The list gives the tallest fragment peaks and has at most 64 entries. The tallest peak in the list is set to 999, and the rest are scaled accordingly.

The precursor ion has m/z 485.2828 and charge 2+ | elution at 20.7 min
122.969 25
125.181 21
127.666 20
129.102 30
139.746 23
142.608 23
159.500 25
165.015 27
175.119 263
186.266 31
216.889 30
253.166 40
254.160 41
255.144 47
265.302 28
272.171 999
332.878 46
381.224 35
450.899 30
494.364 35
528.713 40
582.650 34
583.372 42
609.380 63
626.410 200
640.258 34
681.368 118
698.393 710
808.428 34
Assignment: RLQGKDPR
Chance of being right: 0.35
Other candidates: AISAAQRPR (0.25); something unlisted (0.40)
More than one sequence is compatible with the scan.
Interpreted peaks, assuming the first:
175.119: y1
272.171: y2
583.372: b5
698.393: b6
254.160: y2-H2O
255.144: y2-NH3
253.166: b2-NH3
381.224: b3-NH3
681.368: b6-NH3

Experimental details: Digestion protease: trypsin. The peptides were measured on Orbitrap Fusion.